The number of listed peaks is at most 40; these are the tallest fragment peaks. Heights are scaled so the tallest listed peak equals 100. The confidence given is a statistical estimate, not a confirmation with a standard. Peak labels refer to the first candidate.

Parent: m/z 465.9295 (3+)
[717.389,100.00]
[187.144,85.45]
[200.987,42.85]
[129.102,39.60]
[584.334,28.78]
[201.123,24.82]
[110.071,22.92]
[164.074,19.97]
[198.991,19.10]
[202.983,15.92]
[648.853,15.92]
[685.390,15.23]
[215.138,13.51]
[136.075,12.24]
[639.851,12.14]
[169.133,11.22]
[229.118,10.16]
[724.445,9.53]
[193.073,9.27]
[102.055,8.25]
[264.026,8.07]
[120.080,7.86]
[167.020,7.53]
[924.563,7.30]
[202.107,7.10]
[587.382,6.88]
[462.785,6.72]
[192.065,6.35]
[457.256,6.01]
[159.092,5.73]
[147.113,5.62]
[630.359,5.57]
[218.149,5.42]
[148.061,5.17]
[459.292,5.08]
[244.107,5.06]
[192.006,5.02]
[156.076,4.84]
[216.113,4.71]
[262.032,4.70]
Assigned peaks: 102.055 imm. E, 110.071 imm. H, 129.102 y1-H2O, 147.113 y1, 159.092 imm. W, 201.123 a2, 218.149 y2, 229.118 b2, 459.292 y4, 462.785 y8^2, 584.334 y10^2, 587.382 y5, 639.851 y11-H2O^2, 648.853 y11^2, 724.445 y6, 924.563 y8
Match: VEGWSIHKLQAK
Confidence in the match: 99%
Mods: none | Theoretical neutral mass: 1394.7670 Da | Share of listed intensity explained: 34% | Cleavages seen: 8 of 11 | Residues whose order the peaks leave open: G3-W4, S5-I6, L9-Q10

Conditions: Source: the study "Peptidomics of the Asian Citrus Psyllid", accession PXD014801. The biological material was derived from Diaphorina citri. There was no protease digestion in this experiment. Mass spectrometer: Orbitrap Fusion Lumos.